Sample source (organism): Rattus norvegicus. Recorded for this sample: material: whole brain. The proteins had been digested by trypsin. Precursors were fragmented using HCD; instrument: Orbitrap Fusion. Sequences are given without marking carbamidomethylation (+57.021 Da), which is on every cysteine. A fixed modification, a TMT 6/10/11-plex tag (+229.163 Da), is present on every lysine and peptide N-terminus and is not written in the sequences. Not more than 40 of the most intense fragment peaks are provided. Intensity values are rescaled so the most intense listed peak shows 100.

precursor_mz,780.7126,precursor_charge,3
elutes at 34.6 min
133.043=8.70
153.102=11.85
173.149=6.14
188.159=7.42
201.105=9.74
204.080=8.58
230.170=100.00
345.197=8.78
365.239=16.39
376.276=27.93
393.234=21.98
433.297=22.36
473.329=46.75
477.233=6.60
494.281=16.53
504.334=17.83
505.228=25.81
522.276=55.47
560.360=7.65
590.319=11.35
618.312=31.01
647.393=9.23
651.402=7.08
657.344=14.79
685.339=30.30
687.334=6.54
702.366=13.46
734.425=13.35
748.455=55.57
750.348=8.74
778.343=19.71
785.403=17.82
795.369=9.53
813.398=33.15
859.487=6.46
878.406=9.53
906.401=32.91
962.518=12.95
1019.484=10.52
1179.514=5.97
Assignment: DCLCQLCAQPMSSSPK, 99%
Mods: only the fixed ones; Elemental formula: C90[13C]8H164N24[15N]2O31S4; Calculated mass: 2339.1148 Da; Error: +0.5 ppm; Backbone bonds with an ion: 13 of 15; Species: Rattus norvegicus; Order not fixed by the main ion series: A8-Q9, P10-M11
Explained peaks: 376.276 = y1; 473.329 = y2; 560.360 = y3; 647.393 = y4; 734.425 = y5; 962.518 = y7; 345.197 = b1; 505.228 = b2; 618.312 = b3; 778.343 = b4; 906.401 = b5; 1019.484 = b6; 1179.514 = b7; 477.233 = a2; 590.319 = a3; 750.348 = a4; 878.406 = a5; 133.043 = immonium C(cam); 230.170 = tag ion
Further peaks fit a co-eluting peptide: YEYQPFAGK, charge 2, m/z 780.93; its peaks: 433.297 = y2; 504.334 = y3; 522.276 = b2; 651.402 = y4; 685.339 = b3; 748.455 = y5; 813.398 = b4